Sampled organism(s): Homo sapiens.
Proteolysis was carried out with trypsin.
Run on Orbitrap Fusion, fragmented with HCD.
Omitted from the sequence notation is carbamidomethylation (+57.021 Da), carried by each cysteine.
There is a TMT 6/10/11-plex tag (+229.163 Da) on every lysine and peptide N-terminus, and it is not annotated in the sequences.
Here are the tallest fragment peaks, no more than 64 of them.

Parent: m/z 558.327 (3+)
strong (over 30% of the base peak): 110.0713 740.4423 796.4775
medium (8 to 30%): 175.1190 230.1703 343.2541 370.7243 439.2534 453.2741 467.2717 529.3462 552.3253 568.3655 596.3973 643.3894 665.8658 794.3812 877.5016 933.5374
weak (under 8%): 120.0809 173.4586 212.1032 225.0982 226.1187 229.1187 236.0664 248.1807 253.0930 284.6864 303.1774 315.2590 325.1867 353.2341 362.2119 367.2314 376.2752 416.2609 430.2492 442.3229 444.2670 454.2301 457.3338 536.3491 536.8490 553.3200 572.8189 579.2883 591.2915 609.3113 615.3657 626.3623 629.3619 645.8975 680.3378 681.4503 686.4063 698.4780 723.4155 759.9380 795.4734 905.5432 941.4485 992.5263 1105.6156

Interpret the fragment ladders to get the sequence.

The precursor has m/z 558.327 and charge 3+, which gives a neutral mass of 1671.959 Da.

Series: y; read from: C-terminus; start: water plus a proton (19.018):
y1 175.1190: +156.1012 = R
y2 303.1774: +128.0584 = Q
y3 416.2609: +113.0835 = L/I
y4 529.3462: +113.0853 = L/I
y5 643.3894: +114.0432 = N
y6 740.4423: +97.0529 = P
y7 877.5016: +137.0593 = H
y8 992.5263: +115.0247 = D
y9 1105.6156: +113.0893 = L/I
Final y -> MH+: 567.35 = a gap of unknown composition

b fragments, read from the N-terminus, starting with one proton (1.007):
b1 343.2541: +342.2468 = L/I with the terminal +229.16
b3 568.3655: +225.1114 = perhaps P + Q (order unknown)
b4 681.4503: +113.0848 = L/I
b5 796.4775: +115.0272 = D
b6 933.5374: +137.0599 = H

What the steps support is L<225.1114>LDHPNLLQR; they leave the rest open. Read L as L or I.

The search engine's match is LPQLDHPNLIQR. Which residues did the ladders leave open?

The gap of 225.1114 is PQ, calculated 225.111.
The whole peptide comes to 1671.962 Da, against 1671.959 measured.

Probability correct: 0.99
Peaks accounted for:
- immonium H, 110.0713
- y1, 175.1190
- internal PN, 212.1032
- internal DH-CO, 225.0982
- internal PQ, 226.1187
- internal LD, 229.1187
- cleaved tag, 230.1703
- internal DH, 253.0930
- y2, 303.1774
- a1, 315.2590
- internal PNL, 325.1867
- b1, 343.2541
- y6-NH3++, 362.2119
- y6++, 370.7243
- y3, 416.2609
- y7++, 439.2534
- internal PQLD, 454.2301
- b6++, 467.2717
- y4, 529.3462
- prec-H2O+++, 552.3253
- b3, 568.3655
- b8++, 572.8189
- internal PQLDH, 591.2915
- y5-NH3, 626.3623
- b9++, 629.3619
- y5, 643.3894
- y11++, 665.8658
- b4, 681.4503
- y6-NH3, 723.4155
- y6, 740.4423
- b5, 796.4775
- y7, 877.5016
- a6, 905.5432
- b6, 933.5374
- y8, 992.5263
- y9, 1105.6156